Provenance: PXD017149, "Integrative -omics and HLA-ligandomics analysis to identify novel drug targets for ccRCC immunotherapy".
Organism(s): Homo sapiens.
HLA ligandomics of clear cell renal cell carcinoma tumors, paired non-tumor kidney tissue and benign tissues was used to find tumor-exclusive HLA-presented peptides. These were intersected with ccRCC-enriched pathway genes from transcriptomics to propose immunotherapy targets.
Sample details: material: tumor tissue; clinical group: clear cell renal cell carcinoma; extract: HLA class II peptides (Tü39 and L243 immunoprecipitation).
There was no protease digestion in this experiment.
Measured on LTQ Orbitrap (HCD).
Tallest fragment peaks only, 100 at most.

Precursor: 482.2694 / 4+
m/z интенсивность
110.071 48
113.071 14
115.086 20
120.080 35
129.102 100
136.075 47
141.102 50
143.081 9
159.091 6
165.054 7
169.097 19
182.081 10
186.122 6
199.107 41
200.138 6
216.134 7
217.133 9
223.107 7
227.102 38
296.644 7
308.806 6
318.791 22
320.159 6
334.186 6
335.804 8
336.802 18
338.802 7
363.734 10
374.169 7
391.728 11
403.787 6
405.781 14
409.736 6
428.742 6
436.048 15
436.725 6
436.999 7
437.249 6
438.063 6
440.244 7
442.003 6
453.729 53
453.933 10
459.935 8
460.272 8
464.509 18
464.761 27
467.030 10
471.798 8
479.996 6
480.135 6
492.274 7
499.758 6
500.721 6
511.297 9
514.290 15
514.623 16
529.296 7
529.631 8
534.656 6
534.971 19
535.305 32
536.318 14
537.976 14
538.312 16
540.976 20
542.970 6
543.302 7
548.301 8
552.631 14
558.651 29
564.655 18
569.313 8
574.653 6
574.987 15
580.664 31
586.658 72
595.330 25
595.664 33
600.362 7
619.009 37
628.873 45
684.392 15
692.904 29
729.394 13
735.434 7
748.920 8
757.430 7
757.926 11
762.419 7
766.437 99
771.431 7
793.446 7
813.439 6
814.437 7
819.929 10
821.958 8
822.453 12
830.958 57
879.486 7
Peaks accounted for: 471.798 -> y8²⁺, 536.318 -> y9²⁺ +E, 600.362 -> y10²⁺ +K, 628.873 -> y11²⁺ +G, 692.904 -> y12²⁺ +Q, 766.437 -> y13²⁺ +F, 511.297 -> y13³⁺, 830.958 -> y14²⁺ +E, 879.486 -> y15²⁺ +P, 586.658 -> y15³⁺, 440.244 -> y15⁴⁺, 619.009 -> y16³⁺ +P, 464.509 -> y16⁴⁺, 169.097 -> b2 +AP, 684.392 -> y12-NH3²⁺, 757.430 -> y13-H2O²⁺, 757.926 -> y13-NH3²⁺, 821.958 -> y14-H2O²⁺, 141.102 -> a2, 374.169 -> int PEF, 120.080 -> immonium F, 464.761 -> y16⁴⁺+i, 822.453 -> y14-H2O²⁺+i
Candidates, best first: {"APPEFQGKEAIRIRNVT": "99%"}
Chemical formula: C85H140N26O25
Monoisotopic mass: 1925.0483 Da
Explained intensity: 35%
Backbone bonds with an ion: 9 of 16
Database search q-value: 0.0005
From protein: ABC-type organic anion transporter ABCA8 (ABCA8, O94911)
Location: 470-486
Protein's organism: Homo sapiens